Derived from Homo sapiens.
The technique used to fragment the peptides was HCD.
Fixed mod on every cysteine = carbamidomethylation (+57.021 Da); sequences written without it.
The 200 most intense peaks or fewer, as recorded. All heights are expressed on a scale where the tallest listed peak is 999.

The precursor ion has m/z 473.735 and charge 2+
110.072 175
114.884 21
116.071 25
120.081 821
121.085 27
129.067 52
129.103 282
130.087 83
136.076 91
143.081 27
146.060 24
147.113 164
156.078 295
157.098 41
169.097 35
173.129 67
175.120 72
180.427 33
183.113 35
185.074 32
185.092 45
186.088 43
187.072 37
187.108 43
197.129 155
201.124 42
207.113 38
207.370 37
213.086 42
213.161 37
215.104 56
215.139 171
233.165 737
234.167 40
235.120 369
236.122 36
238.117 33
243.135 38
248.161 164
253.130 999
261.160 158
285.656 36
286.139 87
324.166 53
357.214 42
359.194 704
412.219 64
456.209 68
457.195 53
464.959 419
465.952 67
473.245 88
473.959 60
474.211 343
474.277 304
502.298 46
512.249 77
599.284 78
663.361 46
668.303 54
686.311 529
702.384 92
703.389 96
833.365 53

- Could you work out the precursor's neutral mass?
  Using (m/z − 1.00728) × 2, the mass is 945.455 Da.

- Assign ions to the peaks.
  - y1, 156.078
- y2, 253.130
- y3, 324.166
- y5, 512.249
- y6, 599.284
- y7, 686.311
- b2, 261.160
- y2-18, 235.120
- y7-18, 668.303
- a2, 233.165
- internal AP, 169.097
- imm(H), 110.072
- imm(F), 120.081
- imm(F) 13C, 121.085
- a2 13C, 234.167
- y2-18 13C, 236.122

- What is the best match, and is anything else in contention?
  * LFSSSTAPH (confidence 99%)

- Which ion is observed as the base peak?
  It is y2 at m/z 253.130: the last 2 residues (PH), charge 1+.

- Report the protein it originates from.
  DNA damage-binding protein 1 (DDB1, Q16531), residues 770 to 778.

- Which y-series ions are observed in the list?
  y1, y2, y3, y5, y6 and y7.